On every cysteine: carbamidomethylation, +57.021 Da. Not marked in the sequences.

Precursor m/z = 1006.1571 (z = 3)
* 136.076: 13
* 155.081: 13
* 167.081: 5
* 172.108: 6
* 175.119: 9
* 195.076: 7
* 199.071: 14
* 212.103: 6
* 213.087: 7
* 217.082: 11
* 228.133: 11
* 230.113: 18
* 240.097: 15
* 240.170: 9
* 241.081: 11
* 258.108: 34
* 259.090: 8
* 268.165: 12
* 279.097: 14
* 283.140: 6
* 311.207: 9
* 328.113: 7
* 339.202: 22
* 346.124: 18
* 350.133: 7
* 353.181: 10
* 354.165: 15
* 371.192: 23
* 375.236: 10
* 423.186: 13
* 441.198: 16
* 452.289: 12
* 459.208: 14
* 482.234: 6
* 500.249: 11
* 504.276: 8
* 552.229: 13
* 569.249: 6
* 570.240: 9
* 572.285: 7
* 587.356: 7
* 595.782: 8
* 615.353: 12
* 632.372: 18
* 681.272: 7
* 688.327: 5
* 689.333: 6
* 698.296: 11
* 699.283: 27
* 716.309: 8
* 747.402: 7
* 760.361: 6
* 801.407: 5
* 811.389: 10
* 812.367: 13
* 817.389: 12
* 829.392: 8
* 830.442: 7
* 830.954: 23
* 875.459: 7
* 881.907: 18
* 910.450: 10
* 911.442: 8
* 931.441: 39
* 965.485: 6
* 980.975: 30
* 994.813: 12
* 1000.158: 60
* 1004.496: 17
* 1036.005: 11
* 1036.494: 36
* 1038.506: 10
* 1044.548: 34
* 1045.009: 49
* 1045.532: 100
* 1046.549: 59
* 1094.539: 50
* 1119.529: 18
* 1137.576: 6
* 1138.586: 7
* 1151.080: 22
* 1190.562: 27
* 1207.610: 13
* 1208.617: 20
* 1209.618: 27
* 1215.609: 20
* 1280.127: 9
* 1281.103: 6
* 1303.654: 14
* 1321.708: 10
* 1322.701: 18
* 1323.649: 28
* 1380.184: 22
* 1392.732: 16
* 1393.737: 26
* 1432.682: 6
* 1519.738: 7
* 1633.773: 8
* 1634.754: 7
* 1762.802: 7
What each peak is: 175.12 -> y1 +R, 375.24 -> y3 +TV, 504.28 -> y4 +E, 632.37 -> y5 +K, 747.40 -> y6 +D, 875.46 -> y7 +Q, 1004.50 -> y8 +E, 1119.53 -> y9 +D, 1190.56 -> y10 +A, 595.78 -> y10++, 1303.65 -> y11 +L, 1432.68 -> y12 +E, 1519.74 -> y13 +S, 760.36 -> y13++, 1633.77 -> y14 +N, 817.39 -> y14++, 1762.80 -> y15 +E, 881.91 -> y15++, 931.44 -> y16++ +V, 980.98 -> y17++ +V, 1045.01 -> y18++ +Q, 1094.54 -> y19++ +V, 1151.08 -> y20++ +L, 1215.61 -> y21++ +E, 1280.13 -> y22++ +E, 1323.65 -> y23++ +S, 1380.18 -> y24++ +L, 258.11 -> b2 +QE, 371.19 -> b3 +L, 716.31 -> b6 +SEE, 829.39 -> b7 +L, 615.35 -> y5-NH3, 1036.01 -> y18-H2O++, 1036.49 -> y18-NH3++, 240.10 -> b2-H2O, 241.08 -> b2-NH3, 353.18 -> b3-H2O, 354.17 -> b3-NH3, 441.20 -> b4-NH3, 569.25 -> b5-H2O, 570.24 -> b5-NH3, 698.30 -> b6-H2O, 699.28 -> b6-NH3, 811.39 -> b7-H2O, 812.37 -> b7-NH3, 910.45 -> b8-H2O, 911.44 -> b8-NH3, 1038.51 -> b9-H2O, 1137.58 -> b10-H2O, 230.11 -> a2, 1000.16 -> precursor-H2O+++, 199.07 -> int. SE-H2O, 217.08 -> int. SE, 228.13 -> int. VQ, 259.09 -> int. EE, 328.11 -> int. SEE-H2O, 346.12 -> int. SEE, 459.21 -> int. ELSE, 1138.59 -> b10-H2O isotope
Proposed peptide: QELSEELVQVVENSELADEQDKETVR 0.99
Molecular formula: C125H206N34O52; Mass error: -0.8 ppm; Share of listed intensity explained: 61%; From protein: Proton-activated chloride channel (PACC1, Q9H813); Protein positions: 11-36; Species: Homo sapiens; Order not shown by the fragments: Q1-E2, T24-V25

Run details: The material is from Homo sapiens. For these spectra the fragmentation method was HCD.